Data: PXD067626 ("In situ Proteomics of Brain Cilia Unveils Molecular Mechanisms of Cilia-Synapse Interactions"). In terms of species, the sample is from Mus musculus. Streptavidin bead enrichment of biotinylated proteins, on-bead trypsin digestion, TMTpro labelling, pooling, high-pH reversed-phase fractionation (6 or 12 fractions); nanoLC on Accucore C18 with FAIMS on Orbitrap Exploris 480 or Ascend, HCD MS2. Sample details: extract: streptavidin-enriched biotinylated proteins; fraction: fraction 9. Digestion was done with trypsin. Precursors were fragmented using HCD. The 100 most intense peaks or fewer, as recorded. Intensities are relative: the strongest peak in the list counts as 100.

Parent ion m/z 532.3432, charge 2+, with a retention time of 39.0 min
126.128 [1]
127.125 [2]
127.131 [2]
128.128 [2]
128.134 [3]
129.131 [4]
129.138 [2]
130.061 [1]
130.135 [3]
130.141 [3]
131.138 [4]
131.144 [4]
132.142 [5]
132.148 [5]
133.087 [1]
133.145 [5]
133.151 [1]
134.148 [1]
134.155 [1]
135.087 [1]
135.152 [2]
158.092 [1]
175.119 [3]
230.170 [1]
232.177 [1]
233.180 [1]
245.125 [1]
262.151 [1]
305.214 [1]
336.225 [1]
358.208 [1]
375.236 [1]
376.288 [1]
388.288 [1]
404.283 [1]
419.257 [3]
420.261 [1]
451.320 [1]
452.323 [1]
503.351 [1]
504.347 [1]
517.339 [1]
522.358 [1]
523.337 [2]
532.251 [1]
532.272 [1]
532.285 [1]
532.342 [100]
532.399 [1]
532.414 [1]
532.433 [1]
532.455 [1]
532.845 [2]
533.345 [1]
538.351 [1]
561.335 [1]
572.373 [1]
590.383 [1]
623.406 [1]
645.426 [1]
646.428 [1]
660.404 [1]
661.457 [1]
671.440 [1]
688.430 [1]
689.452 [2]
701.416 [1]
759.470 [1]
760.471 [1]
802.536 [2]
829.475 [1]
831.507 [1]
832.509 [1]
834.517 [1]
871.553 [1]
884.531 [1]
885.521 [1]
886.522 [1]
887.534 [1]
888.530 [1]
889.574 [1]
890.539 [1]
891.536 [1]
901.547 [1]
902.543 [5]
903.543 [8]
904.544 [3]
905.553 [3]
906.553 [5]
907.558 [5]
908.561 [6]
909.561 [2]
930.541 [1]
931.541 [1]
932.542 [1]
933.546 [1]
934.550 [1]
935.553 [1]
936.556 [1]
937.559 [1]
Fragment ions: 126.128 reporter ion, 127.125 reporter ion, 127.131 reporter ion, 128.128 reporter ion, 128.134 reporter ion, 129.131 reporter ion, 129.138 reporter ion, 130.135 reporter ion, 130.141 reporter ion, 131.138 reporter ion, 131.144 reporter ion, 132.142 reporter ion, 132.148 reporter ion, 133.145 reporter ion, 133.151 reporter ion, 134.148 reporter ion, 134.155 reporter ion, 135.152 reporter ion, 158.092 y1-NH3, 175.119 y1, 245.125 y2-NH3, 262.151 y2, 305.214 cleaved tag, 358.208 y3-NH3, 375.236 y3, 376.288 a1, 404.283 b1, 503.351 b2, 523.337 precursor-H2O^2+, 532.342 precursor^2+, 561.335 y5, 572.373 b3-H2O, 590.383 b3, 660.404 y6, 661.457 a4, 671.440 b4-H2O, 689.452 b4, 802.536 b5, 871.553 b6-H2O, 889.574 b6
Assignment: [TMTpro]-VVSVISR [almost certain, 99%]
Molecular formula: C41[13C]7H87N11[15N]2O13 | Calculated mass: 1062.6722 Da | Matched intensity: 73% | Bond coverage: 6 of 6 | Specificity: one end was not made by the enzyme | Residues whose order the peaks leave open: none